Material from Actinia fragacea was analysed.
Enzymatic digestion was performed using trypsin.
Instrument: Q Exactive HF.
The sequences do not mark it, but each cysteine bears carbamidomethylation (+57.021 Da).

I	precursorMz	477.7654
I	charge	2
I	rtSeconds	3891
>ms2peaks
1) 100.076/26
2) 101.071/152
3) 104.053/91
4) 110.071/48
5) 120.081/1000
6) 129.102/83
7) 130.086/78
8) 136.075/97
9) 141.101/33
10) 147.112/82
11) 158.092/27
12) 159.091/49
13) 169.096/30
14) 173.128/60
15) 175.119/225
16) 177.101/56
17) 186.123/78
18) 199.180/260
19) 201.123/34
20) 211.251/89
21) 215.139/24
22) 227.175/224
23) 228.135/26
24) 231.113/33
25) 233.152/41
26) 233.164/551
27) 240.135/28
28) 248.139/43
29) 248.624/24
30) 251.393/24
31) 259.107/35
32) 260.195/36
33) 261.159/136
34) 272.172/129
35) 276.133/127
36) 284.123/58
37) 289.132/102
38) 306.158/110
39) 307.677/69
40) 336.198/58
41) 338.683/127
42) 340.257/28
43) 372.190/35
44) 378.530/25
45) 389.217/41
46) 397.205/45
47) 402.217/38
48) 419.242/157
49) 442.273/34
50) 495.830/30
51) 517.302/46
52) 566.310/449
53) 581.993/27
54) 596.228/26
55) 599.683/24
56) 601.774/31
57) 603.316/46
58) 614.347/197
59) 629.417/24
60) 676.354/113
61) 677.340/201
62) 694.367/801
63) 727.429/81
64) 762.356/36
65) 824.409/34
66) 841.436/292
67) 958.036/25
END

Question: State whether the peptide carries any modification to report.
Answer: None to report.

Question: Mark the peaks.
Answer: y(1) (175.119), y(2) (306.158), y(3) (419.242), y(4) (566.310), y(5) (694.367), y(6) (841.436), b(2) (261.159), b(3) (389.217), y(1)-NH3 (158.092), y(2)-NH3 (289.132), y(3)-NH3 (402.217), y(5)-NH3 (677.340), y(6)-NH3 (824.409), b(3)-NH3 (372.190), a(2) (233.164), int(FQ-CO) (248.139), int(FQ) (276.133), imm. Q (101.071), imm. M (104.053), imm. F (120.081)

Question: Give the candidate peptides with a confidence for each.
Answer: LFQFLMR [99%]

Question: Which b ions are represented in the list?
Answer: b2 and b3.

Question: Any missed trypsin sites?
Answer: The peptide contains none.